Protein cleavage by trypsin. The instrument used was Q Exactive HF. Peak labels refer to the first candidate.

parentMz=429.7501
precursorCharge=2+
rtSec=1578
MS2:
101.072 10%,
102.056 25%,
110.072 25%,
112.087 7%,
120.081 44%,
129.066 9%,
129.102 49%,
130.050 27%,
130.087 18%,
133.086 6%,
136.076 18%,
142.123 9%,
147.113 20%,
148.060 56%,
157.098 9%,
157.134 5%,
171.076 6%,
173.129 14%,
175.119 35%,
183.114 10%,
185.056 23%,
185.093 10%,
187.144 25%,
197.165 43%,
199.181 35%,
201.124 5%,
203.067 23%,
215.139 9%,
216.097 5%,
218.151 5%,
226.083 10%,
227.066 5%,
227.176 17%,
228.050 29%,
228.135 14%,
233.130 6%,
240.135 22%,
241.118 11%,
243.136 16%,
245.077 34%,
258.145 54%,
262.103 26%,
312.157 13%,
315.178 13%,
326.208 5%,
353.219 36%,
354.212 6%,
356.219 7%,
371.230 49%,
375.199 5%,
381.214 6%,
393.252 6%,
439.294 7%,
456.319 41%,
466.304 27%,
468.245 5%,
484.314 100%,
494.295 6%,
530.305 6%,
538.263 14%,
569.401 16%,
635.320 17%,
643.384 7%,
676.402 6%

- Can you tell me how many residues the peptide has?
  7 residues.

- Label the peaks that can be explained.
  immonium E: 102.056
y1-H2O: 130.050
y1: 148.060
b2-H2O: 240.135
b2-NH3: 241.118
y2-NH3: 245.077
b2: 258.145
y2: 262.103
b3-H2O: 353.219
int(ELI): 356.219
b3: 371.230
a4: 456.319
b4-H2O: 466.304
b4: 484.314

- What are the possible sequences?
  KELIINE
P(correct): 98%

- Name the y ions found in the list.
  y1 and y2.

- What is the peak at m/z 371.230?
  Peak at m/z 371.230, assigned b3: the first 3 residues (KEL), charge 1+.